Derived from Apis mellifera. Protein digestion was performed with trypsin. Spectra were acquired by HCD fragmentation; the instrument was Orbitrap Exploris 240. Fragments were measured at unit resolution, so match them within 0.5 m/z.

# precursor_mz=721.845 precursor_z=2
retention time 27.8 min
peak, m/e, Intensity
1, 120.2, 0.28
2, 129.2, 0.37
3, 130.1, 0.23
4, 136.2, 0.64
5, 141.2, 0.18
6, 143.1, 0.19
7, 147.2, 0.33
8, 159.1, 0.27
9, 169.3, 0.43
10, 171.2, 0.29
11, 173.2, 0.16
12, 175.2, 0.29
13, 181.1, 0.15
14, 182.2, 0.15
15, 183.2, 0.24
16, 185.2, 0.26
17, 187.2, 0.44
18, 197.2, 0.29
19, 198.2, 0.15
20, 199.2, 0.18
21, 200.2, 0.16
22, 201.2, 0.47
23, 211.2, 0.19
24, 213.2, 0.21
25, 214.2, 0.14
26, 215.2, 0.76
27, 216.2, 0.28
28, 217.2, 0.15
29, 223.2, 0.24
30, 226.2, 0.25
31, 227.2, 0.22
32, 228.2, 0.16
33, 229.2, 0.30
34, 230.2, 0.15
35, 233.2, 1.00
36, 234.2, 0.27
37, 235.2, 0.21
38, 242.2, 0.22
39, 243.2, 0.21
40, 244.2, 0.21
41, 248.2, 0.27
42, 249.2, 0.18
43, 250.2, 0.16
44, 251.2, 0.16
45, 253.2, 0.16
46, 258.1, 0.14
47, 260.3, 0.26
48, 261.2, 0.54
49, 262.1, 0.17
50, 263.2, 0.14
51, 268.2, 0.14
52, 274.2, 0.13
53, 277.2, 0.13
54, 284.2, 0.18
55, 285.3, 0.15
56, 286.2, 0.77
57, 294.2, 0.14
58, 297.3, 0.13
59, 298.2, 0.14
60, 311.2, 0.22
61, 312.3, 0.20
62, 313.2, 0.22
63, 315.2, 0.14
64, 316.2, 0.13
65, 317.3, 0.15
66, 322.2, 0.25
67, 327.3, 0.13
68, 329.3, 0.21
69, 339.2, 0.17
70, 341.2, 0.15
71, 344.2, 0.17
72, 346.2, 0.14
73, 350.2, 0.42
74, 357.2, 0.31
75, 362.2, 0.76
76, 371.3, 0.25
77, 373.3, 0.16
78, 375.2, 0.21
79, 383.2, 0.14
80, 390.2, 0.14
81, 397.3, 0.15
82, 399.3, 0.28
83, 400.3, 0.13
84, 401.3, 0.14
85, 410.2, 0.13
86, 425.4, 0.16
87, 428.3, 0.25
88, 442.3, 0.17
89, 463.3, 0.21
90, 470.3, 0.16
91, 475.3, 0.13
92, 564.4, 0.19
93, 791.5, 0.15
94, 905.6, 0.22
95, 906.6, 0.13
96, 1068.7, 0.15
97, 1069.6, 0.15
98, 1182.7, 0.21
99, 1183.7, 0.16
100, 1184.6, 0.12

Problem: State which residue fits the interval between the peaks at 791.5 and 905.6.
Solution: The spacing of 114.1 matches asparagine (N), whose residue mass is 114.0.

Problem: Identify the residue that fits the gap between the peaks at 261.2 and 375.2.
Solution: A residue mass of 114.0, that of asparagine (N), matches the observed gap of 114.0.

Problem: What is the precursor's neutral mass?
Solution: By the relation M = (m/z − 1.00728) × 2, M is 1441.675 Da.

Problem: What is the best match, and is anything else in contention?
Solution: M[Oxidation]LNYNNLNQFR - 99%

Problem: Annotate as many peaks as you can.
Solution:
| m/z | ion |
|---|---|
| 136.2 | Y immonium |
| 175.2 | y1 |
| 233.2 | a2 |
| 261.2 | b2 |
| 322.2 | y2 |
| 357.2 | b3-H2O |
| 375.2 | b3 |
| 564.4 | y4 |
| 791.5 | y6 |
| 905.6 | y7 |
| 906.6 | y7 isotope |
| 1068.7 | y8 |
| 1182.7 | y9 |
| 1183.7 | y9 isotope |

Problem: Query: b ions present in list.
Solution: b2 and b3.

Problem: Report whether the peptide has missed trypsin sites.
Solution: Zero.

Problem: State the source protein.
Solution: Cytochrome c oxidase subunit 2 (COX2, A0A0S2LT58), residues 122 to 132 (shared; other genes: 1).

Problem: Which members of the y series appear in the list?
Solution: y1, y2, y4, y6, y7, y8 and y9.